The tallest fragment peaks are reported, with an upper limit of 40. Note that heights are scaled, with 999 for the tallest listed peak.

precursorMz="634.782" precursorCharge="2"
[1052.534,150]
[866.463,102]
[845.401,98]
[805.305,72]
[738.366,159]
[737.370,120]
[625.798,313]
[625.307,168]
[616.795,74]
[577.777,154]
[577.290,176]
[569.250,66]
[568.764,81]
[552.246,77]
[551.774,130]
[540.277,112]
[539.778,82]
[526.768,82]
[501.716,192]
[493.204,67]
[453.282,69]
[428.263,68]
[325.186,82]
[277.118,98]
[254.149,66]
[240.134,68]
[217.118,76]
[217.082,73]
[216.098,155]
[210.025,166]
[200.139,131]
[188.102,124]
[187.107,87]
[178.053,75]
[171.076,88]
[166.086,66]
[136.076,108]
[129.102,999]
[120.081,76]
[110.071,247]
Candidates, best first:
* KATYDGNHDTF (90%)
Modified residues: none
Molecular formula: C55H77N15O20
Intensity explained: 19%
Cleavages seen: 4 of 10
Order taken from the database: K1-A2, T3-Y4, D5-D9
Annotated peaks:
| m/z | ion |
|---|---|
| 110.071 | imm(H) |
| 120.081 | imm(F) |
| 136.076 | imm(Y) |
| 166.086 | y1 |
| 200.139 | b2 |
| 493.204 | b9-NH3++ |
| 501.716 | b9++ |
| 552.246 | b10++ |
| 805.305 | y7 |

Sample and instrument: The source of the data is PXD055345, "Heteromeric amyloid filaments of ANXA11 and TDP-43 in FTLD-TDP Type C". Sample: Homo sapiens. Sarkosyl-insoluble filaments were extracted from cortex of individuals with FTLD-TDP Type C and analysed by chymotryptic peptide mass spectrometry. The aim was to identify the proteins that make up the filaments, including ANXA11 together with TDP-43. Runs are STAGE-tip peptide fractions from two individuals. The sample: material: prefrontal cortex, sarkosyl-insoluble filament extract; clinical group: FTLD-TDP type C; extract: sarkosyl-insoluble, chymotrypsin digest; fraction: 1. Digest: chymotrypsin. Instrument used: Q Exactive Plus. Fragmentation used: HCD.